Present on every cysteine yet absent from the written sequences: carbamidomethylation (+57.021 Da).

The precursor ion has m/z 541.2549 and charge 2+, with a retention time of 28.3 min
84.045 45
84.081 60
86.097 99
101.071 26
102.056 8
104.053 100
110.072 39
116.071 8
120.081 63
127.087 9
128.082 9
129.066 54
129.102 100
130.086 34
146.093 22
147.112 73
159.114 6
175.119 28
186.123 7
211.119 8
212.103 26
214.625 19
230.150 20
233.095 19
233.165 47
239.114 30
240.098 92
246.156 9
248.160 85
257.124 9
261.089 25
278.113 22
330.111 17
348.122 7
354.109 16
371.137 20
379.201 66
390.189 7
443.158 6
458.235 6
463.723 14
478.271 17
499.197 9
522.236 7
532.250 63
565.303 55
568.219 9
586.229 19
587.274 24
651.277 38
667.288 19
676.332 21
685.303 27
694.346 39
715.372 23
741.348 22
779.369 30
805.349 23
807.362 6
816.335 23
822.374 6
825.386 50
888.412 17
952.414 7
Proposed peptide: QQMESVMTK, very high
Calculated mass: 1080.4944 Da | Error: +0.8 ppm | Matched intensity: 61% | Protein match: C-type lectin domain-containing protein (DPMN_100969, A0A9D4R7X0) | Protein's organism: Dreissena polymorpha | Residues the ladder does not order: none
Marked peaks:
84.045,Imm-E-H2O
84.081,Imm-K-NH3
101.071,a1
102.056,Imm-E
104.053,Imm-M
129.102,y1-H2O
130.086,y1-NH3
147.112,y1
230.150,y2-H2O
233.095,internal MT
239.114,b2-H2O
240.098,b2-NH3
248.160,y2
257.124,b2
261.089,internal ME
330.111,internal MES-H2O
348.122,internal MES
371.137,b3-NH3
379.201,y3
478.271,y4
499.197,b4-H2O
532.250,p-H2O²⁺
565.303,y5
586.229,b5-H2O
676.332,y6-H2O
685.303,b6-H2O
694.346,y6
816.335,b7-H2O
825.386,y7

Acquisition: Sample: Dreissena polymorpha. Peptides were generated by digestion with trypsin. These spectra were measured on Q Exactive HF.